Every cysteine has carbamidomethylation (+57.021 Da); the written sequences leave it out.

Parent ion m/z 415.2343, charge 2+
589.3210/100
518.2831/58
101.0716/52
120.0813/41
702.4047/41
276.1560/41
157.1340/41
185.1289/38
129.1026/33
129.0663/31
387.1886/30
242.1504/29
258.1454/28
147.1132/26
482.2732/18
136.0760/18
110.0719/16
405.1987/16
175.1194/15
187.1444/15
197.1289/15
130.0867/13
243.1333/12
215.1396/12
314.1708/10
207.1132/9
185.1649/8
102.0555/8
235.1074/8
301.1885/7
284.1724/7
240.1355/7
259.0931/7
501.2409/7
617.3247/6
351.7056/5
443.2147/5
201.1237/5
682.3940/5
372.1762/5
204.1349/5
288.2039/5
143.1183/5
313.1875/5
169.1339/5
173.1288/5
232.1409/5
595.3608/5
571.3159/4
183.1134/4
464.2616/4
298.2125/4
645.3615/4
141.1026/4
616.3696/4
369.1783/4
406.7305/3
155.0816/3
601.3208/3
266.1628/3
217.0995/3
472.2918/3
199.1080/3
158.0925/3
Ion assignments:
110.0719  Imm-H
120.0813  Imm-F
129.1026  y1-H2O
130.0867  y1-NH3
147.1132  y1
207.1132  a2
217.0995  b2-H2O
235.1074  b2
266.1628  y2-H2O
284.1724  y2
464.2616  y4-H2O
482.2732  y4
595.3608  y5
682.3940  y6
Candidate peptides:
  FSIPTHK	80%
  something else	20%
Observed mass: 828.454 Da

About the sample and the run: Origin (species): Homo sapiens. The study asks how oncogenic NRAS Q61 mutants are stabilised in melanoma and identifies CK1δ and the deubiquitinase USP46 as regulators. Tandem affinity purification coupled to mass spectrometry was used to find interactors of FLAG-S-tagged NRAS Q61R and USP46, compared with an empty vector control, in melanoma cells. Sample conditions: strain: SK-MEL-103; material: cells; treatment: bait: empty vector (FLAG-S); extract: tandem affinity purification (anti-FLAG then S-protein). Digestion enzyme: trypsin. Setup: Q Exactive, HCD.